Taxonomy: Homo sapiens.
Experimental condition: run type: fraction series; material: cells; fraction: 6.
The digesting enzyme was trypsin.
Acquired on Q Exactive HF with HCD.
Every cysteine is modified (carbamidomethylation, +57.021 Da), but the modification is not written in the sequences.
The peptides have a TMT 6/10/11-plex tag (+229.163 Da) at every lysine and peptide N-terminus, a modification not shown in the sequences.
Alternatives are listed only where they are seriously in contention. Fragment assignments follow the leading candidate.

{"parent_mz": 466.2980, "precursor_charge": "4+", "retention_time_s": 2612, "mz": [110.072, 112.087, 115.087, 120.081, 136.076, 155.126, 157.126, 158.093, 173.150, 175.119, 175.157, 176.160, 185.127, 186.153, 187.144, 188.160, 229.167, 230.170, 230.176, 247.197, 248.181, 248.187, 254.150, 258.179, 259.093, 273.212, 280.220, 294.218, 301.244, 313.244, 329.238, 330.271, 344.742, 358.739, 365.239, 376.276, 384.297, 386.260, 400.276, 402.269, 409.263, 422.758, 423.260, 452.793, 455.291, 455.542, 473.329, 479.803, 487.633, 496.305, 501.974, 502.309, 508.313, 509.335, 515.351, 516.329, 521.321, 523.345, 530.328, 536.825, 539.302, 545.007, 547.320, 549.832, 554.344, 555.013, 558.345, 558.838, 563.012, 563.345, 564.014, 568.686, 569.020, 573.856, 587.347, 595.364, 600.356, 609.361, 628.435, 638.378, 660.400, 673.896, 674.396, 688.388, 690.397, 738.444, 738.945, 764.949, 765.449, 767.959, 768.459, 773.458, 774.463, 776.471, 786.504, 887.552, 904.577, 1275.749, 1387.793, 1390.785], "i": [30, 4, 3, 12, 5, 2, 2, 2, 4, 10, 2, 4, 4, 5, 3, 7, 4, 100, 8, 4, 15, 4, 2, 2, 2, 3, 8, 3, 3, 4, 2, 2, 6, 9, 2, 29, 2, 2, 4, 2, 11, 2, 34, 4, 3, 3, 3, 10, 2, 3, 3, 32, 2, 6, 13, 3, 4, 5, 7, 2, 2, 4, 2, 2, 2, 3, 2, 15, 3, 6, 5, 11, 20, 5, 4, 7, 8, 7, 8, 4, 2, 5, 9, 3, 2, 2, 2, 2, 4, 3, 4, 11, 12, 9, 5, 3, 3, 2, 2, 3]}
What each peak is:
imm. R-NH3	112.087
intact tag	230.170
y2-NH3^2+	258.179
b1^2+	294.218
b2^2+	358.739
y1	376.276
y5^2+	402.269
b3^2+	423.260
y6^2+	452.793
b4^2+	479.803
b9^3+	496.305
y7^2+	509.335
y2-NH3	515.351
b5-H2O^2+	521.321
b5^2+	530.328
b6-H2O^2+	549.832
b6^2+	558.838
y8^2+	573.856
b7-H2O^2+	600.356
b7^2+	609.361
y3-NH3	628.435
y9^2+	638.378
y5-NH3	786.504
y6-NH3	887.552
y6	904.577
y9	1275.749
Rank 1: KEEITGTLRK (confidence 0.99)
Elemental formula: C74[13C]12H151N18[15N]3O23
Calculated mass: 1861.1605 Da
Precursor mass error: +1.3 ppm
Matched intensity: 43%
Bonds covered: 8 of 9
Source protein: Talin-1 (TLN1, Q9Y490)
Taxon: Homo sapiens
Order not fixed by the main ion series: L8-R9